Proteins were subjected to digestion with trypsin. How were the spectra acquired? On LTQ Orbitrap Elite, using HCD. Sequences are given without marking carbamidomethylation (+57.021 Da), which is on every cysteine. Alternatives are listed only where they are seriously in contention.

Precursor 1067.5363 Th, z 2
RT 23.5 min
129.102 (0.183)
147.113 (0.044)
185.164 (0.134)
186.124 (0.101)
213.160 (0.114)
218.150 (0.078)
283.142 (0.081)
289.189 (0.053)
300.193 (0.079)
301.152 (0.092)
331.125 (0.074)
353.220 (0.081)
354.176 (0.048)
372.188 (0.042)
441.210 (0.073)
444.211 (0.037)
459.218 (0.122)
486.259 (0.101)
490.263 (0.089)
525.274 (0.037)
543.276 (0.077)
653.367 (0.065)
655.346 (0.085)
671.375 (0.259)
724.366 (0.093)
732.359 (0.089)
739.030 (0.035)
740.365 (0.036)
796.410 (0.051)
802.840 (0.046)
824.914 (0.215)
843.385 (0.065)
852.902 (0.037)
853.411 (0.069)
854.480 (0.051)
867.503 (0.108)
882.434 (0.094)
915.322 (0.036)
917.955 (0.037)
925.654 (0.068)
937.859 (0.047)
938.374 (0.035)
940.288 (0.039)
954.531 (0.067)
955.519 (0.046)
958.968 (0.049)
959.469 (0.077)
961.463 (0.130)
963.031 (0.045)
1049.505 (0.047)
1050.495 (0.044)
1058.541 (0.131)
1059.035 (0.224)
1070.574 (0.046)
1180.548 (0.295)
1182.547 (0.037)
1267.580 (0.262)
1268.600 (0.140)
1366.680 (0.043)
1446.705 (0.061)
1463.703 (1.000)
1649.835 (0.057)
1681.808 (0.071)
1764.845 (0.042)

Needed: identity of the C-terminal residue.
Lysine, K.

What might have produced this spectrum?
1. LVSADGKPVSPTEESFSNAAK	confident

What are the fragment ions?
{"129.10": "y1-H2O", "147.11": "y1", "185.16": "a2", "186.12": "int. GK", "213.16": "b2", "218.15": "y2", "289.19": "y3", "300.19": "b3", "301.15": "int. DGK", "331.13": "int. SADG", "353.22": "b4-H2O", "372.19": "int. ADGK", "486.26": "b5", "490.26": "y5", "525.27": "b6-H2O", "543.28": "b6", "653.37": "b7-H2O", "671.38": "b7", "724.37": "y7", "732.36": "y14^2+", "740.37": "b15-H2O^2+", "796.41": "y15^2+", "824.91": "y16^2+", "853.41": "y8", "867.50": "b9", "882.43": "y17^2+", "917.96": "y18^2+", "954.53": "b10", "958.97": "b19^2+", "959.47": "b19^2+ iso1", "961.46": "y19^2+", "1058.54": "precursor-H2O^2+", "1059.04": "precursor-NH3^2+", "1180.55": "y11", "1267.58": "y12", "1463.70": "y14"}

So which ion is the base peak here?
That's y14 at m/z 1463.703, in other words the last 14 residues (PVSPTEESFSNAAK), charge 1+.